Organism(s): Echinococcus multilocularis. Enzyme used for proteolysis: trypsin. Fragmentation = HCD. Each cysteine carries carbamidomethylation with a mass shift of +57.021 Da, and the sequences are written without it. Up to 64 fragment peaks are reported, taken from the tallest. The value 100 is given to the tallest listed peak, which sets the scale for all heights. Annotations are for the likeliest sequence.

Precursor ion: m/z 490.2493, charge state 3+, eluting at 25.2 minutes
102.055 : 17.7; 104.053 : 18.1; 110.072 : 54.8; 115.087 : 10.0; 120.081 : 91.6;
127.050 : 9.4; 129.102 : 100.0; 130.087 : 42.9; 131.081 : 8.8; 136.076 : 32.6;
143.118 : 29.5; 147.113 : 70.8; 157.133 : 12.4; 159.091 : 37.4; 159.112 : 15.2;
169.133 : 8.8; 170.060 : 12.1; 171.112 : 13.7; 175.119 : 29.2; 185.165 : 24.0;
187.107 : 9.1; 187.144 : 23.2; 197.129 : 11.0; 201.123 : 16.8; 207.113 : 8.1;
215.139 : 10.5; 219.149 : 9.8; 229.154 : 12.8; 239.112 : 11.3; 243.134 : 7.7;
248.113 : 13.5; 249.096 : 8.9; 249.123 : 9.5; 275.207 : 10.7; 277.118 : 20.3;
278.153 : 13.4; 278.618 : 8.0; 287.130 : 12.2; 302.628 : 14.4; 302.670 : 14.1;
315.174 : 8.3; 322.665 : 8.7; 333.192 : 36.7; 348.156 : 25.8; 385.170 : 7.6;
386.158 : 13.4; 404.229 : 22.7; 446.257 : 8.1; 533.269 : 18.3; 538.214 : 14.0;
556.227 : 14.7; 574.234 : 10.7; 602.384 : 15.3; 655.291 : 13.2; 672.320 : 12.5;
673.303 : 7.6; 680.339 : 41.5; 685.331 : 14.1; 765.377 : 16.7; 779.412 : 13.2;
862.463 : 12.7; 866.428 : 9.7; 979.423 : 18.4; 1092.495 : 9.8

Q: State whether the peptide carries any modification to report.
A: None.

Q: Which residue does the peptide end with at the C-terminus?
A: Lysine, K.

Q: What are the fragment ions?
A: 147.113 -> y1 +K; 333.192 -> y2 +W; 404.229 -> y3 +A; 533.269 -> y4 +E; 680.339 -> y5 +F; 779.412 -> y6 +V; 129.102 -> y1-H2O; 130.087 -> y1-NH3; 248.113 -> b2-H2O; 249.096 -> b2-NH3; 385.170 -> b3-H2O; 386.158 -> b3-NH3; 574.234 -> b5-NH3; 287.130 -> b5-H2O^2; 672.320 -> b6-H2O; 673.303 -> b6-NH3; 159.112 -> SV-CO internal; 187.107 -> SV internal; 239.112 -> HT internal; 249.123 -> FE-CO internal; 277.118 -> FE internal; 348.156 -> FEA internal; 102.055 -> immonium E; 110.072 -> immonium H; 120.081 -> immonium F; 159.091 -> immonium W

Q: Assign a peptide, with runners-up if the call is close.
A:
1. QHHTSVVFEAWK | 99%